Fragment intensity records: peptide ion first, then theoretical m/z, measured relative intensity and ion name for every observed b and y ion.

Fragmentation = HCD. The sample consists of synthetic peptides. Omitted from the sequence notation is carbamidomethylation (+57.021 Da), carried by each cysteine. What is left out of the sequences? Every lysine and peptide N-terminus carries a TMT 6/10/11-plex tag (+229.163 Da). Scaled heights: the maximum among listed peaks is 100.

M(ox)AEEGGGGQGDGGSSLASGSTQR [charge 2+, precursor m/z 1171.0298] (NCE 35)
175.119 14 [y(1)]
303.178 4 [y(2)]
377.206 9 [b(1)]
404.225 3 [y(3)]
448.243 3 [b(2)]
491.257 3 [y(4)]
548.279 10 [y(5)]
577.285 6 [b(3)]
635.311 12 [y(6)]
706.348 16 [y(7)]
763.349 3 [b(5)]
819.432 5 [y(8)]
877.392 2 [b(7)]
906.464 7 [y(9)]
934.414 1 [b(8)]
993.496 4 [y(10)]
1050.517 5 [y(11)]
1062.472 4 [b(9)]
1107.539 100 [y(12)]
1222.566 5 [y(13)]
1234.521 9 [b(11)]
1279.587 12 [y(14)]
1407.646 3 [y(15)]
1464.667 5 [y(16)]
1521.689 6 [y(17)]
1578.710 5 [y(18)]
1635.712 20 [b(16)]
1706.749 1 [b(17)]
1764.774 8 [y(20)]
1893.817 3 [y(21)]
1964.854 5 [y(22)]

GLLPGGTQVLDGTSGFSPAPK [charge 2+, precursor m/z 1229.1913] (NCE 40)
287.192 24 [b(1)]
376.276 14 [y(1)]
400.276 71 [b(2)]
473.328 100 [y(2)]
513.360 56 [b(3)]
544.366 7 [y(3)]
610.413 1 [b(4)]
641.418 30 [y(4)]
667.434 5 [b(5)]
724.456 7 [b(6)]
728.450 13 [y(5)]
825.503 7 [b(7)]
875.519 3 [y(6)]
932.540 5 [y(7)]
953.562 13 [b(8)]
1019.572 6 [y(8)]
1029.557 1 [y(19)(2+)]
1052.630 11 [b(9)]
1120.620 1 [y(9)]
1165.714 4 [b(10)]
1177.641 9 [y(10)]
1280.741 10 [b(11)]
1292.668 4 [y(11)]
1337.763 1 [b(12)]
1405.752 3 [y(12)]
1525.842 2 [b(14)]
1582.864 2 [b(15)]
1729.932 1 [b(16)]
1945.023 1 [y(18)]

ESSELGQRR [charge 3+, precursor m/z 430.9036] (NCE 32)
175.119 57 [y(1)]
230.143 6 [y(3)(2+)]
315.196 68 [y(5)(2+)]
359.213 7 [b(1)]
446.245 14 [b(2)]
466.749 17 [y(8)(2+)]
516.300 8 [y(4)]
533.277 34 [b(3)]
558.796 15 [b(8)(2+)]
629.384 5 [y(5)]
662.319 100 [b(4)]

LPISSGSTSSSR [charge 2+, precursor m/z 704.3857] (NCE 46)
175.119 97 [y(1)]
262.151 16 [y(2)]
343.254 100 [b(1)]
349.183 16 [y(3)]
436.215 16 [y(4)]
440.307 13 [b(2)]
537.263 8 [y(5)]
553.391 21 [b(3)]
624.295 6 [y(6)]
640.423 14 [b(4)]
681.316 15 [y(7)]
727.455 4 [b(5)]
768.348 15 [y(8)]
784.477 10 [b(6)]
855.380 32 [y(9)]
871.509 4 [b(7)]
968.464 13 [y(10)]
1065.517 48 [y(11)]

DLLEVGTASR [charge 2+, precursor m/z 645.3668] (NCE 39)
175.119 82 [y(1)]
246.132 7 [y(5)(2+)]
262.151 5 [y(2)]
333.188 6 [y(3)]
345.197 100 [b(1)]
458.281 57 [b(2)]
491.257 15 [y(5)]
571.365 38 [b(3)]
590.326 40 [y(6)]
700.408 67 [b(4)]
719.368 14 [y(7)]
799.476 13 [b(5)]
832.452 10 [y(8)]
856.498 16 [b(6)]
945.536 19 [y(9)]
957.545 8 [b(7)]

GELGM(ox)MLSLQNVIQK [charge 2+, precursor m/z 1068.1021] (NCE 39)
287.192 12 [b(1)]
376.276 100 [y(1)]
416.234 80 [b(2)]
504.334 98 [y(2)]
529.318 38 [b(3)]
586.340 38 [b(4)]
617.418 68 [y(3)]
716.487 24 [y(4)]
733.375 18 [b(5)]
830.530 31 [y(5)]
864.416 17 [b(6)]
958.588 26 [y(6)]
977.500 9 [b(7)]
1064.532 9 [b(8)]
1071.672 10 [y(7)]
1158.704 22 [y(8)]
1271.788 9 [y(9)]